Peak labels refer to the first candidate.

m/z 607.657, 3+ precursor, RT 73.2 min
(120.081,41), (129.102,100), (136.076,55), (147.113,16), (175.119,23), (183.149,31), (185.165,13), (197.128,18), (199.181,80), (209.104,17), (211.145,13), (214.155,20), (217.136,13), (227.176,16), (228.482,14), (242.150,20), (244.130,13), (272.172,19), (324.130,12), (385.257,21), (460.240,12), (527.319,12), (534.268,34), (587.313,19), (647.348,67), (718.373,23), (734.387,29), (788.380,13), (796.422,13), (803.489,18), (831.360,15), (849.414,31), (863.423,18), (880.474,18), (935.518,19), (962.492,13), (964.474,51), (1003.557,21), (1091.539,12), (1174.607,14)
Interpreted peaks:
120.081: immonium F
175.119: y1
209.104: b2
272.172: y2
324.130: b3
385.257: y3
534.268: b5
587.313: y5
647.348: b6
734.387: y6
863.423: y7
964.474: y8
1174.607: y10
Call: HAS[+27.9949]PILPITEFSDIPR
Confidence in the match: highly likely
Modifications: formylation on S3; Chemical formula: C83H129N21O25; Intensity explained: 36%; Bonds covered: 11 of 15; Species: Homo sapiens; Observed mass: 1819.949 Da; Residues whose order the peaks leave open: H1-A2, P4-I5, P7-I8, S12-D13

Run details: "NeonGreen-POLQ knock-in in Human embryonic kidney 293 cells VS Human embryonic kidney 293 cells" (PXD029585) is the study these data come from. In terms of species, the sample is from Homo sapiens. Sample details: strain: HEK-293T; material: nuclear extract; extract: mNeonGreen-Trap immunoprecipitation. Protein digestion was performed with trypsin. MS/MS on Orbitrap Exploris 480, fragmentation by HCD.